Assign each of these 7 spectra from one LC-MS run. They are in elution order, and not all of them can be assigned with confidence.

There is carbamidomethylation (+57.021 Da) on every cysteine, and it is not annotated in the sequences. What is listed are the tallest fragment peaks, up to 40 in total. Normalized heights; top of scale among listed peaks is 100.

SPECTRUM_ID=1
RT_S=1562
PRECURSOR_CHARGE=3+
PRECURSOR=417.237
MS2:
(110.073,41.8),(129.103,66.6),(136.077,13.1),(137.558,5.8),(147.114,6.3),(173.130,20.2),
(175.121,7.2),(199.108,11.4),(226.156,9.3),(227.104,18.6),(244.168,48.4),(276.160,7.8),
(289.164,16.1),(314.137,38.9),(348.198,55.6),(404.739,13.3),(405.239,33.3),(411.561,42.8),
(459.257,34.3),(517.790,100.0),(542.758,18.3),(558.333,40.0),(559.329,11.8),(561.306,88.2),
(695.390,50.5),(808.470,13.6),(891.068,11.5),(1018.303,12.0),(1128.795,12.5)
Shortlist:
1. KSPEIHVTNPK	very strong, 99%
PTMs: none; Molecular formula: C55H92N16O17; Monoisotopic mass: 1248.6826 Da; Cleavages seen: 8 of 10; Protein match: SLAM family member 6 (SLAMF6, Q96DU3); Position in protein: 71-81; Organism: Homo sapiens
Assigned peaks: 110.073 [imm H]; 129.103 [y1-H2O]; 147.114 [y1]; 199.108 [b2-NH3]; 226.156 [y2-H2O]; 227.104 [int PE]; 244.168 [y2]; 314.137 [int SPE]; 348.198 [y6++]; 404.739 [y7++]; 411.561 [p-NH3+++]; 459.257 [y4]; 517.790 [y9++]; 558.333 [y5]; 561.306 [y10++]; 695.390 [y6]; 808.470 [y7]

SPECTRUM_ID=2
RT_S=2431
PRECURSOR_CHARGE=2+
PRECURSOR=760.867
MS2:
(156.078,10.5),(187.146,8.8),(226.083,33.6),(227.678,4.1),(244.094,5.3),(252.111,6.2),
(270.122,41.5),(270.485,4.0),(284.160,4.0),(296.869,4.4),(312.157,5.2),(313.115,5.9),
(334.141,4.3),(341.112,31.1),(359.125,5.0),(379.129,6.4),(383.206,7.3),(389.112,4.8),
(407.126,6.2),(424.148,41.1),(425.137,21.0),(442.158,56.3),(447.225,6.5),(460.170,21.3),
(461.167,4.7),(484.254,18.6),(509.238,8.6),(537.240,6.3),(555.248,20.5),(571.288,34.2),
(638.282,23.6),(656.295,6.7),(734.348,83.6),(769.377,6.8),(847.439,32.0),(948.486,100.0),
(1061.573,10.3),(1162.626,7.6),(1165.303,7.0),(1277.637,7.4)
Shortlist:
1. ENDTITIYSTINH	very strong, 99%
PTMs: none; Molecular formula: C65H101N17O25; Monoisotopic mass: 1519.7155 Da; Cleavages seen: 11 of 12; Protein match: SLAM family member 6 (SLAMF6, Q96DU3); Position in protein: 302-314; Organism: Homo sapiens
Assigned peaks: 156.078 [y1]; 226.083 [b2-H2O]; 244.094 [b2]; 252.111 [y2-H2O]; 270.122 [y2]; 341.112 [b3-H2O]; 359.125 [b3]; 383.206 [y3]; 442.158 [b4-H2O]; 460.170 [b4]; 484.254 [y4]; 555.248 [b5-H2O]; 571.288 [y5]; 656.295 [b6-H2O]; 734.348 [y6]; 769.377 [b7-H2O]; 847.439 [y7]; 948.486 [y8]; 1061.573 [y9]; 1162.626 [y10]; 1277.637 [y11]

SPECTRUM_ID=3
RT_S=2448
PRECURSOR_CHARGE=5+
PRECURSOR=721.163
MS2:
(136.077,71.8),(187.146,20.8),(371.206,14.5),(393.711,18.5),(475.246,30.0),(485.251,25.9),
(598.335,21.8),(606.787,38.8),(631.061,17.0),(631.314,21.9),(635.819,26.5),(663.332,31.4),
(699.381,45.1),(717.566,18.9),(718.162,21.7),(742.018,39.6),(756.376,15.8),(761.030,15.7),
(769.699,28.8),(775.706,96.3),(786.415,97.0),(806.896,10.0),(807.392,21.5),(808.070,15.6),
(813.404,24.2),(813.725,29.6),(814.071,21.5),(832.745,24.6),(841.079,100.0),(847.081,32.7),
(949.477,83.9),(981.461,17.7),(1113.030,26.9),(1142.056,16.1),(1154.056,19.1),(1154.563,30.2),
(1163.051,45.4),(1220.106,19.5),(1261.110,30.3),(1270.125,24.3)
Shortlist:
1. ASVTHSNRETEIWTPRENDTITIYSTINHSK at M+1	strong, 90%
PTMs: none; Molecular formula: C154H242N46O54; Monoisotopic mass: 3599.7605 Da; Cleavages seen: 15 of 30; Protein match: SLAM family member 6 (SLAMF6, Q96DU3); Position in protein: 286-316; Organism: Homo sapiens
Assigned peaks: 136.077 [imm Y]; 371.206 [y3]; 393.711 [y7++]; 475.246 [y8++]; 485.251 [y4]; 598.335 [y5]; 606.787 [b11++]; 631.314 [y16+++]; 663.332 [b12++]; 699.381 [y6]; 717.566 [p-NH3^5]; 742.018 [b19+++]; 756.376 [b13++]; 775.706 [b20+++]; 786.415 [y7]; 806.896 [b14++]; 807.392 [b14++ M+1]; 813.404 [b21+++]; 847.081 [b22+++]; 949.477 [y8]; 1154.056 [b20-H2O++]; 1154.563 [b20-H2O++ M+1]; 1163.051 [b20++]; 1261.110 [b22-H2O++]; 1270.125 [b22++]

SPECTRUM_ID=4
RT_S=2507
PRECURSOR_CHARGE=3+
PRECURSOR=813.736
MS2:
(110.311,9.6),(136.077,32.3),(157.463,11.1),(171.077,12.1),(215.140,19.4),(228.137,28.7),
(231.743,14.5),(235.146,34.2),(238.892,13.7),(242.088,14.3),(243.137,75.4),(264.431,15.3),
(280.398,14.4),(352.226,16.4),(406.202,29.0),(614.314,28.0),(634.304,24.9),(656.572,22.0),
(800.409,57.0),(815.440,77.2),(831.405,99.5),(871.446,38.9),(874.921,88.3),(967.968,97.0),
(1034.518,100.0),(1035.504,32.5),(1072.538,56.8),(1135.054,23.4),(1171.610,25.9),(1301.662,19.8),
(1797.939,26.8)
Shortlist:
1. LEYVSVSPTNN(deam)TVYASVTHSNR	weak, 45%
2. LEYVSVSPTN(deam)NTVYASVTHSNR	weak, 45%
Protein match: SLAM family member 6 (SLAMF6, Q96DU3); Position in protein: 272-293; Organism: Homo sapiens
Assigned peaks for the leading candidate: 136.077 [imm Y]; 215.140 [a2]; 243.137 [b2]; 406.202 [b3]; 800.409 [y7]; 831.405 [y15++]; 871.446 [y8]; 874.921 [y16++]; 967.968 [y18++]; 1034.518 [y9]; 1072.538 [b10-H2O]

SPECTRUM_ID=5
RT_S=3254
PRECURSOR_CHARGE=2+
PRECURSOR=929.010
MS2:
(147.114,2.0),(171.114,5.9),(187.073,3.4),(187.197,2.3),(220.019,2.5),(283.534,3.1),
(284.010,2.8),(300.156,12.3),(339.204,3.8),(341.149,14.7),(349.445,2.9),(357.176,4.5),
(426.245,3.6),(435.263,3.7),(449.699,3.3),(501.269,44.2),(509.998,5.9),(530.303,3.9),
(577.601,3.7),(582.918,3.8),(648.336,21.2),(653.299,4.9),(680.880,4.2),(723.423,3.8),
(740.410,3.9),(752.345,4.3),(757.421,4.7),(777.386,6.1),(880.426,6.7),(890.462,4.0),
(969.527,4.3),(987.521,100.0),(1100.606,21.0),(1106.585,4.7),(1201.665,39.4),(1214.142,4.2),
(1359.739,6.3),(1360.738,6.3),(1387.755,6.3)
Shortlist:
1. GILGESVTLPLEFPAGEK	very strong, 99%
PTMs: none; Molecular formula: C85H137N19O27; Monoisotopic mass: 1855.9931 Da; Cleavages seen: 10 of 17; Protein match: SLAM family member 6 (SLAMF6, Q96DU3); Position in protein: 32-49; Organism: Homo sapiens
Assigned peaks: 147.114 [y1]; 171.114 [b2]; 187.073 [int GE]; 300.156 [int LGE]; 501.269 [y5]; 648.336 [y6]; 757.421 [b8]; 777.386 [y7]; 890.462 [y8]; 969.527 [y9-H2O]; 987.521 [y9]; 1100.606 [y10]; 1201.665 [y11]; 1387.755 [y13]

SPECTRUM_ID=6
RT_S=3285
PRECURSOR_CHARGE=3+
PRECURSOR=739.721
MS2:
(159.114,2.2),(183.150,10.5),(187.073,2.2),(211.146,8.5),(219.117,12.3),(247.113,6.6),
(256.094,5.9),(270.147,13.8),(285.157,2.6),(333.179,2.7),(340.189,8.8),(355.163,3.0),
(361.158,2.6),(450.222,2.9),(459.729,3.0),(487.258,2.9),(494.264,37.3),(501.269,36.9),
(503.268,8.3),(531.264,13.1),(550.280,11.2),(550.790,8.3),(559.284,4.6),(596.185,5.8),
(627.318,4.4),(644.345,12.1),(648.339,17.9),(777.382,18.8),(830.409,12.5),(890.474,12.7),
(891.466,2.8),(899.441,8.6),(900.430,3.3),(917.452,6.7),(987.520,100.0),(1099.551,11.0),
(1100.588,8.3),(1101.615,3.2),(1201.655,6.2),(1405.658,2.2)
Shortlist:
1. M(ox)VNGILGESVTLPLEFPAGEK	very strong, 99%
PTMs: oxidation on M1; Molecular formula: C99H161N23O32S; Monoisotopic mass: 2216.1399 Da; Cleavages seen: 13 of 20; Protein match: SLAM family member 6 (SLAMF6, Q96DU3); Position in protein: 29-49; Organism: Homo sapiens
Assigned peaks: 183.150 [int LP-CO]; 187.073 [int GE]; 211.146 [int LP]; 219.117 [a2]; 247.113 [b2]; 285.157 [int NGI]; 333.179 [y3]; 340.189 [int PLE]; 355.163 [int PAGE]; 361.158 [b3]; 487.258 [int PLEF]; 494.264 [y9++]; 501.269 [y5]; 503.268 [a5]; 531.264 [b5]; 627.318 [b6-NH3]; 644.345 [b6]; 648.339 [y6]; 777.382 [y7]; 830.409 [b8]; 890.474 [y8]; 899.441 [b9-H2O]; 900.430 [b9-NH3]; 917.452 [b9]; 987.520 [y9]; 1099.551 [b11-H2O]; 1201.655 [y11]

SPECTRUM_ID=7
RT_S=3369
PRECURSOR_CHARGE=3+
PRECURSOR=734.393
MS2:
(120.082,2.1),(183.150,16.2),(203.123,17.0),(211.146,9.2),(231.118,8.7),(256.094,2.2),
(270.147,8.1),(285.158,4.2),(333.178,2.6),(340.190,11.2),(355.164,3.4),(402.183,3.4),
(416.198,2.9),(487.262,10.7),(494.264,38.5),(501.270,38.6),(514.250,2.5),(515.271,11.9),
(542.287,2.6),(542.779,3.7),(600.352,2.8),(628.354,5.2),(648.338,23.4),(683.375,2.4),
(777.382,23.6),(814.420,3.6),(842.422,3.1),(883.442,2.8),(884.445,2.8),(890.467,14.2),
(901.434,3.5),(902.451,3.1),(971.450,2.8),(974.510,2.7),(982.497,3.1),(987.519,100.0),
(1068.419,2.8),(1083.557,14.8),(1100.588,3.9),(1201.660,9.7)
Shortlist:
1. MVNGILGESVTLPLEFPAGEK	very strong, 99%
PTMs: none; Molecular formula: C99H161N23O31S; Monoisotopic mass: 2200.1450 Da; Cleavages seen: 14 of 20; Protein match: SLAM family member 6 (SLAMF6, Q96DU3); Position in protein: 29-49; Organism: Homo sapiens
Assigned peaks: 120.082 [imm F]; 183.150 [int LP-CO]; 203.123 [a2]; 211.146 [int LP]; 231.118 [b2]; 285.158 [int NGI]; 333.178 [y3]; 340.190 [int PLE]; 355.164 [int PAGE]; 402.183 [b4]; 494.264 [y9++]; 501.270 [y5]; 515.271 [b5]; 542.287 [y10-NH3++]; 628.354 [b6]; 648.338 [y6]; 777.382 [y7]; 814.420 [b8]; 883.442 [b9-H2O]; 884.445 [b9-H2O M+1]; 890.467 [y8]; 901.434 [b9]; 982.497 [b10-H2O]; 987.519 [y9]; 1083.557 [b11-H2O]; 1100.588 [y10]; 1201.660 [y11]

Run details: Sample from Homo sapiens. Fragmentation = HCD.